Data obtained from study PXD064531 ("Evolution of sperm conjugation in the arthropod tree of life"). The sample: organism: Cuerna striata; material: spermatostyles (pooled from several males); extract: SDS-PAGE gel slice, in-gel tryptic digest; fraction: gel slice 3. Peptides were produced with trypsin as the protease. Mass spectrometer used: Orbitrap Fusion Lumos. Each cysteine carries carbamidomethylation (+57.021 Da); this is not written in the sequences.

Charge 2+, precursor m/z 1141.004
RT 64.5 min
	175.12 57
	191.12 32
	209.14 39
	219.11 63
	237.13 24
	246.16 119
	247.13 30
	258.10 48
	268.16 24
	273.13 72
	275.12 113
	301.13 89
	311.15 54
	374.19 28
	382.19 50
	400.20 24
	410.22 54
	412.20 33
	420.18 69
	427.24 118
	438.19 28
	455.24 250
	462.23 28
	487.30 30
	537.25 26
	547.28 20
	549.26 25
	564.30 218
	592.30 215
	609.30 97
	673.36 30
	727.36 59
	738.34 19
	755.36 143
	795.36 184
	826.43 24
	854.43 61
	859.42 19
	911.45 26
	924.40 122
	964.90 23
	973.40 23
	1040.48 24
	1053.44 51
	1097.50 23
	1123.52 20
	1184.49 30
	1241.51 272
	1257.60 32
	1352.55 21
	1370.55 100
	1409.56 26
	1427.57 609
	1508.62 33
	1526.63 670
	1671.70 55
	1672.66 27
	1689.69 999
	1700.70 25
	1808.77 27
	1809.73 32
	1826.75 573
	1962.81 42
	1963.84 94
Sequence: AFVHHYVGEGMEEGEFSEAR
Estimated confidence: secure, 99%
Molecular formula: C100H141N27O33S
Intensity explained: 91%
Cleavages seen: 17 of 19
Order taken from the database: A1-F2, S17-E18
Annotated peaks: y1 at 175.12; a2 at 191.12; VH-CO internal at 209.14; b2 at 219.11; VH internal at 237.13; y2 at 246.16; HH-CO internal at 247.13; HY-CO internal at 273.13; HH internal at 275.12; HY internal at 301.13; VHH internal at 374.19; HYV internal at 400.20; a4 at 427.24; HHY internal at 438.19; b4 at 455.24; y4 at 462.23; VHHY internal at 537.25; b10^2 at 549.26; a5 at 564.30; b5 at 592.30; y5 at 609.30; a6 at 727.36; y6 at 738.34; b6 at 755.36; y7 at 795.36; a7 at 826.43; b7 at 854.43; b8 at 911.45; y8 at 924.40; y17-H2O^2 at 973.40; b9 at 1040.48; y9 at 1053.44; b10 at 1097.50; y10 at 1184.49; y11 at 1241.51; y12-H2O at 1352.55; y12 at 1370.55; y13-H2O at 1409.56; y13 at 1427.57; y14-H2O at 1508.62; y14 at 1526.63; y15-H2O at 1671.70; y15-NH3 at 1672.66; y15 at 1689.69; y16-H2O at 1808.77; y16-NH3 at 1809.73; y16 at 1826.75; y17 at 1963.84